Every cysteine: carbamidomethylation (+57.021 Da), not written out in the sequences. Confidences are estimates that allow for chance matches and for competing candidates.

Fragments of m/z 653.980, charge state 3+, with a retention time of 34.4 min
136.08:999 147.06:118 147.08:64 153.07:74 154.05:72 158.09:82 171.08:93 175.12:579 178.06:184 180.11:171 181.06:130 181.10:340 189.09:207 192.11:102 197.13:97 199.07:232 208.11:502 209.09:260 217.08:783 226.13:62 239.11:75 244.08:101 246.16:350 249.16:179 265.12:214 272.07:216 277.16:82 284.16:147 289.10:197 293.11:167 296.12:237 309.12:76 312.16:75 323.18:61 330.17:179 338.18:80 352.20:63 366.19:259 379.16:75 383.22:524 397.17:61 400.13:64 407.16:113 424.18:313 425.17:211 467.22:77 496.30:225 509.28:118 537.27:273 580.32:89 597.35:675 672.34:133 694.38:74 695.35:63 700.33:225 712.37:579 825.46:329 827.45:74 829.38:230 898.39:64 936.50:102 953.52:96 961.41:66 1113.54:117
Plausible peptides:
- QPSELYECQLDTIHAR: almost certain, 99%
Elemental formula: C83H130N24O29S
Matched intensity: 76%
Bond coverage: 9 of 15
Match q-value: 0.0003
Precursor neutral mass: 1958.918 Da
Order not fixed by the main ion series: Q1-E7
Identified fragments:
136.08 → imm(Y)
158.09 → y1-NH3+
175.12 → y1+
189.09 → internal SE-CO
192.11 → y3++
199.07 → internal SE-H2O
208.11 → b2-H2O+
209.09 → b2-NH3+
217.08 → internal SE
246.16 → y2+
249.16 → internal LY-CO
265.12 → internal YE-CO
277.16 → internal LY
289.10 → internal CQ
293.11 → internal YE
296.12 → b3-NH3+
312.16 → internal SEL-H2O
330.17 → internal SEL
352.20 → internal TIH
366.19 → y3-NH3+
383.22 → y3+
424.18 → b4-H2O+
425.17 → b4-NH3+
467.22 → internal DTIH
496.30 → y4+
537.27 → b5-H2O+
580.32 → y5-NH3+
597.35 → y5+
700.33 → b6-H2O+
712.37 → y6+
825.46 → y7+
829.38 → b7-H2O+
936.50 → y8-NH3+
953.52 → y8+
1113.54 → y9+

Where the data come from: The proteins were cleaved with trypsin. Fragmentation was carried out by HCD.